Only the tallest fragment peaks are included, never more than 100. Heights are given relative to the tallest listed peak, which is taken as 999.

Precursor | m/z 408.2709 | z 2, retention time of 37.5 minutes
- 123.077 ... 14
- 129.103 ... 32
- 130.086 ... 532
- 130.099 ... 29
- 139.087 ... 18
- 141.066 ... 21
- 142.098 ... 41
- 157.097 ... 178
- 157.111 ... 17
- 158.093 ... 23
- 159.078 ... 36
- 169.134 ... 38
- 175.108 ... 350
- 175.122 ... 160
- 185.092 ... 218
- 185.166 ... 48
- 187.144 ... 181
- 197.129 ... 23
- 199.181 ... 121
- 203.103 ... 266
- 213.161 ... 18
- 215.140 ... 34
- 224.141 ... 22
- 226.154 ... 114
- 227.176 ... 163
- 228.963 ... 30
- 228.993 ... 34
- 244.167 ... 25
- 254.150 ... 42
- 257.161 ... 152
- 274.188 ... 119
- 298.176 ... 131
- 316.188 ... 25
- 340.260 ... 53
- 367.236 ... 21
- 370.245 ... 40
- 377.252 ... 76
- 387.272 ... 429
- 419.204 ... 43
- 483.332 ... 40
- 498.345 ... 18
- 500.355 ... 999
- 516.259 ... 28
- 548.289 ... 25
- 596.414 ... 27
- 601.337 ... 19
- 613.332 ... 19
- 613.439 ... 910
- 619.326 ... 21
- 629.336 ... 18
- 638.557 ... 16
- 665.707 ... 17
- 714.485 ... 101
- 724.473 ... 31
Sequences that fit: {"TTILIVR": "probable"}
Modified residues: none
Bond coverage: 5 of 6
Observed mass: 814.527 Da
Ions assigned:
y2 274.188
y3 387.272
y4 500.355
y5 613.439
y6 714.485
b2 203.103
b3 316.188
y1-NH3 158.093
y2-NH3 257.161
y3-NH3 370.245
y4-NH3 483.332
y5-NH3 596.414
b2-H2O 185.092
b3-H2O 298.176
a2 175.108
internal IV-CO 185.166
internal TI-CO 187.144
internal TI-H2O 197.129
internal IL-CO 199.181
internal IV 213.161
internal TI 215.140
internal IL 227.176
internal ILI 340.260

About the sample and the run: Digestion of the proteins employed trypsin. The spectra come from Orbitrap Exploris 480, and fragmentation was by HCD.